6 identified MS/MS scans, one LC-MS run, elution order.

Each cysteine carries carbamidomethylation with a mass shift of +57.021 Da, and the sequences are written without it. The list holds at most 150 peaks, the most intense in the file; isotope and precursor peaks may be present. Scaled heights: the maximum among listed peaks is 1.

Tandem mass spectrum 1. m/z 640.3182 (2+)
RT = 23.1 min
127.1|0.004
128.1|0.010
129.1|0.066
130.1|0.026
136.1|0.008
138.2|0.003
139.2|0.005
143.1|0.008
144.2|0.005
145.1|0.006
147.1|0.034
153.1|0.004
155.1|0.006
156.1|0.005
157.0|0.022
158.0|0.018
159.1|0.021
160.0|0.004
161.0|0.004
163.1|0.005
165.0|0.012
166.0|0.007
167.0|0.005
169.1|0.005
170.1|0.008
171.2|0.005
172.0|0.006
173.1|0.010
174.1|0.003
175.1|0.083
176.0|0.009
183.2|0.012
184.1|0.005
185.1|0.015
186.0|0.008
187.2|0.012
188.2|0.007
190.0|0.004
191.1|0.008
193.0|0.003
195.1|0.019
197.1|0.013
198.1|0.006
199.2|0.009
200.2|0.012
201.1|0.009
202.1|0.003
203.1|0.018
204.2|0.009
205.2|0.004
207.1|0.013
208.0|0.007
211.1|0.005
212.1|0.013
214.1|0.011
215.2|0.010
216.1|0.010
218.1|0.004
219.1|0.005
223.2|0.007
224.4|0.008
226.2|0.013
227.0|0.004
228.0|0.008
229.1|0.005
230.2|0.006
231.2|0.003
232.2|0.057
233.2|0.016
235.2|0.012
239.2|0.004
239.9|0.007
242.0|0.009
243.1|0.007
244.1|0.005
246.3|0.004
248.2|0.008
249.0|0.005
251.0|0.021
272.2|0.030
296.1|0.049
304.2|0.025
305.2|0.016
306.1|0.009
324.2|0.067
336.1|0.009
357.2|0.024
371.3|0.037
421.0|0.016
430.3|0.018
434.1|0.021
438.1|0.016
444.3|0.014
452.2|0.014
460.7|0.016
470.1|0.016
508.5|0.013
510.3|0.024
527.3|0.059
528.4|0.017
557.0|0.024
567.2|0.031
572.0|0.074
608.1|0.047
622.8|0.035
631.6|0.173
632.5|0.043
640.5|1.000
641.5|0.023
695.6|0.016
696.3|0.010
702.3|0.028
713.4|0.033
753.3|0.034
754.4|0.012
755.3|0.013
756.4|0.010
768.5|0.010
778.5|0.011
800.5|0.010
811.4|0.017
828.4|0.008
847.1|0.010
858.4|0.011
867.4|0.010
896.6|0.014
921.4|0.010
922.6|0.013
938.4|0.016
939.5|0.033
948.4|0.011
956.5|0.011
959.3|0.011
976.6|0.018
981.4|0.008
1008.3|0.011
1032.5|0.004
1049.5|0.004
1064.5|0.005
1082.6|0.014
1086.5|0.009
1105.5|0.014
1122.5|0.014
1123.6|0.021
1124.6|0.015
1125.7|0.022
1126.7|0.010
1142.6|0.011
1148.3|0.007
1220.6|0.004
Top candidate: HWQDADRVPR (prob. 99%)
Mass error: +0.1 ppm; Species: Mycolicibacterium smegmatis
Peaks accounted for: imm W = 159.1, y1 = 175.1, y2 = 272.2, a2 = 296.1, b2 = 324.2, y6++ = 357.2, y3 = 371.3, b3-H2O = 434.1, b3 = 452.2, y4-NH3 = 510.3, y4 = 527.3, y4 isotope = 528.4, b4 = 567.2, y9++ = 572.0, prec-H2O++ = 631.6, y6 = 713.4, b6 = 753.3, b6 isotope = 754.4, y7-NH3 = 811.4, y7 = 828.4, y8-H2O = 938.4, y8 = 956.5, b9 = 1105.5, y9 = 1142.6

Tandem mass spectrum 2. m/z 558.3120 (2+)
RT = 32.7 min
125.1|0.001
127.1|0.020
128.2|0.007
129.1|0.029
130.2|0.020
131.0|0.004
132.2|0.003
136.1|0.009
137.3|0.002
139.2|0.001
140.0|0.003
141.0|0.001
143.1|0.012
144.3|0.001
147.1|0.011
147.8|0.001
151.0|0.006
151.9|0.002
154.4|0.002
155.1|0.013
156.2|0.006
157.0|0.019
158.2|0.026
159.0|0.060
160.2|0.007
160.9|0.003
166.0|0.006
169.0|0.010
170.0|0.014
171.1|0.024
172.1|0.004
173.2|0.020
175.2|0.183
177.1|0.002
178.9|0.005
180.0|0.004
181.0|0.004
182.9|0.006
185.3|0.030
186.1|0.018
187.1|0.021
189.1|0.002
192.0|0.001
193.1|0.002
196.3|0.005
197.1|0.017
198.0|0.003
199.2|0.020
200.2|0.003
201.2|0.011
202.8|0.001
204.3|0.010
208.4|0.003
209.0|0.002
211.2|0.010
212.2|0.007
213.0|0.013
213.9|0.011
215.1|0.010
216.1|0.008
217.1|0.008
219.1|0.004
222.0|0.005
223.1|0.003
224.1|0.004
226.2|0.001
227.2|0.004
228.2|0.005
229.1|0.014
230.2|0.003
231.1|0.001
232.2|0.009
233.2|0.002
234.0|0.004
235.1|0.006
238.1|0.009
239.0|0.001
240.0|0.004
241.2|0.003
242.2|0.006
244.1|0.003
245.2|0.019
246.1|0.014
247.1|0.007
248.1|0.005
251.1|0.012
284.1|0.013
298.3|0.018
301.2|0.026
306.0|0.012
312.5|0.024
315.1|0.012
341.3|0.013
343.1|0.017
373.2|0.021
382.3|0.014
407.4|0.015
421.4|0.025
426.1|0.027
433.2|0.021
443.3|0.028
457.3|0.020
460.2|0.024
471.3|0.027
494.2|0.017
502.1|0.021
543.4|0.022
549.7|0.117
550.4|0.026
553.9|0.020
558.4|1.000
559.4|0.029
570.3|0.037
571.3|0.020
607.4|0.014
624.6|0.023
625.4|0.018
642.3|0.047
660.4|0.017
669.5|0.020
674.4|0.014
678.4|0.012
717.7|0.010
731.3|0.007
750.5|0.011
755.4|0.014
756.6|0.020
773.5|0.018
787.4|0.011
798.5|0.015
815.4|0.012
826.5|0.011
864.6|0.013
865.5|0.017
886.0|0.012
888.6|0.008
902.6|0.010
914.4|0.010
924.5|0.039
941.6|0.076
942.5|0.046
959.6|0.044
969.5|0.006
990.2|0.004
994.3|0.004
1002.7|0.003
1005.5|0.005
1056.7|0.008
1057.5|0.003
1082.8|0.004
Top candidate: RGELSVLADR (prob. 99%)
Mass error: -0.0 ppm
Peaks accounted for: a1 = 129.1, y1-NH3 = 158.2, y1 = 175.2, b2-NH3 = 197.1, y4-NH3 = 457.3, b5 = 543.4, prec-H2O++ = 549.7, b6 = 642.3, y6 = 660.4, y7 = 773.5, a8 = 798.5, b8 = 826.5, y8 = 902.6, b9-NH3 = 924.5, b9 = 941.6, y9 = 959.6

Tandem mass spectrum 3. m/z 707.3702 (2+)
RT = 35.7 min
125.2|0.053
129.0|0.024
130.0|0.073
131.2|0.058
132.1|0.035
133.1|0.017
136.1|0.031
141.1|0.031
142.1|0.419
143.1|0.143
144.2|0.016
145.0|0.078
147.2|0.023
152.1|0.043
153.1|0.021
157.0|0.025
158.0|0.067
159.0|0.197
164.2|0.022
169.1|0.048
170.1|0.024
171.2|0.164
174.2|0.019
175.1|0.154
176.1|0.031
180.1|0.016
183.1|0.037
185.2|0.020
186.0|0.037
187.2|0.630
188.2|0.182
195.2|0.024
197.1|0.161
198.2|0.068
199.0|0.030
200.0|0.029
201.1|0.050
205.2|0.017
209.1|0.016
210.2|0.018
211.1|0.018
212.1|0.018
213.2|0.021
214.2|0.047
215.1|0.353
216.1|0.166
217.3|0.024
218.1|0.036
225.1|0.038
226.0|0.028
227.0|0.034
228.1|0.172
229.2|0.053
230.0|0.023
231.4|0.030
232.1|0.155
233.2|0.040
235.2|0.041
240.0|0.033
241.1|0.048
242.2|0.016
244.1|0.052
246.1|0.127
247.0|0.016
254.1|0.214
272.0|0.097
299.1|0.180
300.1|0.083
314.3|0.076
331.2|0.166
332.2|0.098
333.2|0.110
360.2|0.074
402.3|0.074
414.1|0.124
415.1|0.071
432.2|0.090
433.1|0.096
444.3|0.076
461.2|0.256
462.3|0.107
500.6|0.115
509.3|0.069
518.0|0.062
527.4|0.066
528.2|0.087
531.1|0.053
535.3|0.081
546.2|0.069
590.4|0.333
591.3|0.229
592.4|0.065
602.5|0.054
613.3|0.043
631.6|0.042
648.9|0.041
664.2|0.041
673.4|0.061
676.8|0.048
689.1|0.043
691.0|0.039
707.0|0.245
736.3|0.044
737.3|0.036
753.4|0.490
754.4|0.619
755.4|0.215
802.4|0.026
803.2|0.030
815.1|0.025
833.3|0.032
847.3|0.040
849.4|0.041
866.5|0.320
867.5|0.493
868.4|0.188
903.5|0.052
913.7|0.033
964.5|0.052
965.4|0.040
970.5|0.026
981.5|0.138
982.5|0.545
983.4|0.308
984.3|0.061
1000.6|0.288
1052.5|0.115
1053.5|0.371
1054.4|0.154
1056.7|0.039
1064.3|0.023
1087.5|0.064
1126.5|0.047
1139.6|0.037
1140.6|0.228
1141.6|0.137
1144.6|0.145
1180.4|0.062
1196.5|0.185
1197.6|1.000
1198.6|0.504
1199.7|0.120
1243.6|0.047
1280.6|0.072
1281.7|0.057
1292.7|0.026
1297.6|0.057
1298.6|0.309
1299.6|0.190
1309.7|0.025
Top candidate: AVVGSPTEAAEQVR (prob. 90%)
Mass error: -0.1 ppm; Species: Mycolicibacterium smegmatis
Peaks accounted for: b2 = 171.2, y1 = 175.1, a4 = 299.1, y3 = 402.3, b5 = 414.1, y5 = 602.5, y6 = 673.4, y7 = 802.4, y8 = 903.5, y9 = 1000.6, y10 = 1087.5, y11-H2O = 1126.5, b12 = 1140.6, b12 isotope = 1141.6, y11 = 1144.6, y12 = 1243.6

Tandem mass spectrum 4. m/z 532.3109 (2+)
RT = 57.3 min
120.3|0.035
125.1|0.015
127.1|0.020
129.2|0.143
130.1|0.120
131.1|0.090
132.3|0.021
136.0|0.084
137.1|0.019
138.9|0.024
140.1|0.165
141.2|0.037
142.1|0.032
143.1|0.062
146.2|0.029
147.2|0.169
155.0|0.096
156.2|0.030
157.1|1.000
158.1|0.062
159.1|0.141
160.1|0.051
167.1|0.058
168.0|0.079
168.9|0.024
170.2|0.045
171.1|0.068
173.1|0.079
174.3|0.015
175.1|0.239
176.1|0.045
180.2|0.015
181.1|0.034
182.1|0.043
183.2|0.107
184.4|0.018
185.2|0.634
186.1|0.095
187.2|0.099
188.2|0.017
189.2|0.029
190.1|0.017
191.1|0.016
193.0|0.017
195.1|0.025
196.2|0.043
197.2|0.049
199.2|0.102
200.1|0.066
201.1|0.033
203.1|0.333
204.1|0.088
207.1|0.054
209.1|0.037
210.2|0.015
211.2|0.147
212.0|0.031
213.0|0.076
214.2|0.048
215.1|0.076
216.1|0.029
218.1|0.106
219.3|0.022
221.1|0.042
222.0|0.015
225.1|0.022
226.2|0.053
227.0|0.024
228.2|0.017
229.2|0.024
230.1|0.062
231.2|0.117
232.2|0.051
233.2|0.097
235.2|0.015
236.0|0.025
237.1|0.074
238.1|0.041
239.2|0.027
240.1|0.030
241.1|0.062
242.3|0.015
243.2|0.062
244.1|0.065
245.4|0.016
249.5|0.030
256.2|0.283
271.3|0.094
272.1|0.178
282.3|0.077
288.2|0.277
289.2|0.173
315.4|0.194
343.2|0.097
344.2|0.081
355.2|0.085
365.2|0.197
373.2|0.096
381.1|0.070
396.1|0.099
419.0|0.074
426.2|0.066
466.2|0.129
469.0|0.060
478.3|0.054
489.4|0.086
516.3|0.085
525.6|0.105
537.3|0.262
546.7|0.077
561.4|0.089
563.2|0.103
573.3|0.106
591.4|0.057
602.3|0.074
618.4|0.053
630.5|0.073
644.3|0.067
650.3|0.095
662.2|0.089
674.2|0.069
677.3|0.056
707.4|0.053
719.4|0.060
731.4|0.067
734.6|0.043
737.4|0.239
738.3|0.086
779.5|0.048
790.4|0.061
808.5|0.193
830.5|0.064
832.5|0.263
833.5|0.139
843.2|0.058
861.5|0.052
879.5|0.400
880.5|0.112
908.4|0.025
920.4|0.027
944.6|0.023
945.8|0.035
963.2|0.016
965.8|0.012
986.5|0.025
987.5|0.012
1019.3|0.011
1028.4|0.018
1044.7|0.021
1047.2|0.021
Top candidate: ALAASIATFAK (prob. 99%)
Mass error: -0.1 ppm; Species: Mycolicibacterium smegmatis
Peaks accounted for: y1-H2O = 129.2, y1 = 147.2, a2 = 157.1, b2-H2O = 167.1, b2 = 185.2, y2 = 218.1, b3 = 256.2, y3 = 365.2, y4 = 466.2, y5 = 537.3, y6 = 650.3, y7-H2O = 719.4, y7 = 737.4, y7 isotope = 738.3, y8 = 808.5, y9-H2O = 861.5, y9 = 879.5, y9 isotope = 880.5

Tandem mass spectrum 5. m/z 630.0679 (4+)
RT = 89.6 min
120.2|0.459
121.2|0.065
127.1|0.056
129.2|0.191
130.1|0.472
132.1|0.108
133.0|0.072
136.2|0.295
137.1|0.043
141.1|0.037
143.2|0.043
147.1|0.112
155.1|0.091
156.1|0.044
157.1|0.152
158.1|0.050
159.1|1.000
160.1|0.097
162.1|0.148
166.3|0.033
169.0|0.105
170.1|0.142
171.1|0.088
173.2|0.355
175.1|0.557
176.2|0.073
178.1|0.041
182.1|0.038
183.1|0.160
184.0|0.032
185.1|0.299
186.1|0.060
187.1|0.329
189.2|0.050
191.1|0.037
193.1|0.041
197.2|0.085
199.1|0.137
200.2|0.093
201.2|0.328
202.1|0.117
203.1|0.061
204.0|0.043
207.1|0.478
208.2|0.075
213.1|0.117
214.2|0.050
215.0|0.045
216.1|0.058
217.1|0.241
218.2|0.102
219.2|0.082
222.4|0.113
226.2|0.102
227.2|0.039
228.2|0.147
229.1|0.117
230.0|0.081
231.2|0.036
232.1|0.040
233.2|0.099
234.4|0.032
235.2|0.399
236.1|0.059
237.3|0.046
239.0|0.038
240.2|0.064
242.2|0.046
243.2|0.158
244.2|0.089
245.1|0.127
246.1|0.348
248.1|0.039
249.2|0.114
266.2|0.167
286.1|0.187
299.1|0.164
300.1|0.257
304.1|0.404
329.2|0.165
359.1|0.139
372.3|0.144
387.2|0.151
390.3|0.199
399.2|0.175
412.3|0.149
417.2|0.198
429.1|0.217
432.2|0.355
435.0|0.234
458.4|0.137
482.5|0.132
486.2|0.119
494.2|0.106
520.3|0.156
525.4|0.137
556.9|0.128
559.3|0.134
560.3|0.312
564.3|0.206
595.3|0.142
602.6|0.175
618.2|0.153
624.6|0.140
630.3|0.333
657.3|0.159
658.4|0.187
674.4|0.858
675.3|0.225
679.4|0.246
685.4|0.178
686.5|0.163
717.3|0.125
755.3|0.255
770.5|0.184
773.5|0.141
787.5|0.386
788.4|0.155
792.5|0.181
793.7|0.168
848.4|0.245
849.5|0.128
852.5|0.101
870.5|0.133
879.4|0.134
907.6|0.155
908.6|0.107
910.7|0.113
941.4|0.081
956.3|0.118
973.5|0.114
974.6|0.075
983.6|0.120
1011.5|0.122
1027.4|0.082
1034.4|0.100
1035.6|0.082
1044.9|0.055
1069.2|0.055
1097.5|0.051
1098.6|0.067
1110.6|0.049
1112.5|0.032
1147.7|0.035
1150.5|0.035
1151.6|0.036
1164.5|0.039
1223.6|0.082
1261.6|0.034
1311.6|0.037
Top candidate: FSSLVYPHKPDMAAWLNQWAR (prob. 99%)
Mass error: +0.1 ppm; Species: Mycolicibacterium smegmatis
Peaks accounted for: imm F = 120.2, imm Y = 136.2, y1-H2O = 157.1, imm W = 159.1, y1 = 175.1, a2 = 207.1, y2-H2O = 228.2, b2 = 235.2, y2 = 246.1, b3-H2O = 304.1, b4-H2O = 417.2, y3 = 432.2, y4 = 560.3, y5-NH3 = 657.3, y5 = 674.4, y5 isotope = 675.3, b6-H2O = 679.4, y6 = 787.5, y6 isotope = 788.4, y7 = 973.5, y7 isotope = 974.6, y9-H2O = 1097.5

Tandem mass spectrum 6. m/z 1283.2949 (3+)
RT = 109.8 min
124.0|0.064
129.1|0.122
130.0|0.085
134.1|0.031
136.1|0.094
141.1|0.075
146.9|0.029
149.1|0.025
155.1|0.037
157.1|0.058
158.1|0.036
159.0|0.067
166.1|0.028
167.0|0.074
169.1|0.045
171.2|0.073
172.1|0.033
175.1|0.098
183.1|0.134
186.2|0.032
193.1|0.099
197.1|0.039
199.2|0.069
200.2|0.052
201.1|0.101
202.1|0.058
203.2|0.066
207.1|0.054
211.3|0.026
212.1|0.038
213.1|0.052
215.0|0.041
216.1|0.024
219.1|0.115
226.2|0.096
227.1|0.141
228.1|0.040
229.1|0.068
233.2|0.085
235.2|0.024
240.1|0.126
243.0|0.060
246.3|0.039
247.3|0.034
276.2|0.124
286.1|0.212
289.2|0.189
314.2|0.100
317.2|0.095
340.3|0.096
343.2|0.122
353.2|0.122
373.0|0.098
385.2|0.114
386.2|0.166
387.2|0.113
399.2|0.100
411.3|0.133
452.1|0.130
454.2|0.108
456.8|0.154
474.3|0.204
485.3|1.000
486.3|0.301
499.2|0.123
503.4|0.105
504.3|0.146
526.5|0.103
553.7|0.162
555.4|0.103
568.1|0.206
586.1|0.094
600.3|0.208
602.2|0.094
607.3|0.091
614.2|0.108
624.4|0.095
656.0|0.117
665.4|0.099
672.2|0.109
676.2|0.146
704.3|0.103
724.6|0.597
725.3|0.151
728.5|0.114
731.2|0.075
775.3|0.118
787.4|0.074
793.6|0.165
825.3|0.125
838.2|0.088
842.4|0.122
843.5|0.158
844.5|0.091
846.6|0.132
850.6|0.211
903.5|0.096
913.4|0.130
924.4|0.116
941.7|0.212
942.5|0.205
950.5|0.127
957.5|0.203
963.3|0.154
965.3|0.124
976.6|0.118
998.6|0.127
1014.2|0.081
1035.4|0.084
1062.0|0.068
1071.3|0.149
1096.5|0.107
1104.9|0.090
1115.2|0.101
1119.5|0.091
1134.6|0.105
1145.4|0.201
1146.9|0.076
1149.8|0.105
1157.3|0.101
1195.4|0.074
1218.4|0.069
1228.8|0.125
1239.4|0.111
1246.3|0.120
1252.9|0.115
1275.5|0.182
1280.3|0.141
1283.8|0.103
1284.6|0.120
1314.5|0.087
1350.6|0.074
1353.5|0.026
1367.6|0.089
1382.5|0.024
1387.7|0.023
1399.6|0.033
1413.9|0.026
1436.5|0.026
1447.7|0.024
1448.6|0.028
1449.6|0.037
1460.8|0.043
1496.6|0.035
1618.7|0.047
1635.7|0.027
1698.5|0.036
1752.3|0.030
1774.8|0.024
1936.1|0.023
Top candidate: AFGINPELVPSGEQSSLGLLDEFPPYDEVFDPVNR (prob. 90%)
Mass error: +0.0 ppm
Peaks accounted for: imm Y = 136.1, y1-H2O = 157.1, y1 = 175.1, b2-H2O = 201.1, b2 = 219.1, b3 = 276.2, y2 = 289.2, y4 = 485.3, y4 isotope = 486.3, b5 = 503.4, y5 or b6 = 600.3, y12++ = 724.6, b8 = 842.4, y7 = 846.6, y8-H2O = 957.5, y16++ = 976.6, y18++ = 1062.0, y11 = 1350.6, y12 = 1447.7

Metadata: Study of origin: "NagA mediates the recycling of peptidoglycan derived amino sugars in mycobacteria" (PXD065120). The sample under study is from Mycolicibacterium smegmatis. The digestion used trypsin. Note that the instrument was Orbitrap Fusion. Fragment m/z values are accurate only to about 0.5.